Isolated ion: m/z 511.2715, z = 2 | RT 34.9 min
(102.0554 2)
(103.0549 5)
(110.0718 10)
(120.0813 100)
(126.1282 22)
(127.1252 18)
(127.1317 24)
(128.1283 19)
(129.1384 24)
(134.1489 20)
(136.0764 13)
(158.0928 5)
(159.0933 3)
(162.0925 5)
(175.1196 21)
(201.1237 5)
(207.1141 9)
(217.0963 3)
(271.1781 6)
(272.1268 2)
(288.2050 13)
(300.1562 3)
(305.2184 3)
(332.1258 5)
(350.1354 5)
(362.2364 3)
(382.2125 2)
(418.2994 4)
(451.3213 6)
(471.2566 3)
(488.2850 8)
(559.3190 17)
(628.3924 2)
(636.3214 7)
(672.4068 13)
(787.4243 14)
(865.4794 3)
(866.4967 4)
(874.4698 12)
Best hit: FSDLAAELR
Est. probability: 99%
Modified residues: none
Chemical formula: C45H72N12O15
Explained intensity: 54%
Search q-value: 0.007
Organism: Mus musculus
Observed mass: 1020.528 Da
Fragment annotation:
102.0554	imm. E
120.0813	imm. F
158.0928	y1-NH3
175.1196	y1
207.1141	a2
217.0963	b2-H2O
271.1781	y2-NH3
272.1268	int. AAE
288.2050	y2
300.1562	int. DLA
332.1258	b3-H2O
350.1354	b3
471.2566	y4-NH3
488.2850	y4
559.3190	y5
672.4068	y6
787.4243	y7
874.4698	y8

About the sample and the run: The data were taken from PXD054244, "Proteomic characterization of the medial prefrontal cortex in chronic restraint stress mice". The biological source of the sample is Mus musculus. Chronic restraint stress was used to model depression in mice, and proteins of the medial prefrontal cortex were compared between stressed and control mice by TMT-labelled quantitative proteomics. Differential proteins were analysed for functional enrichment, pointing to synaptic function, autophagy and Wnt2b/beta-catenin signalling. Protease used: trypsin. Acquired on Orbitrap Fusion Lumos.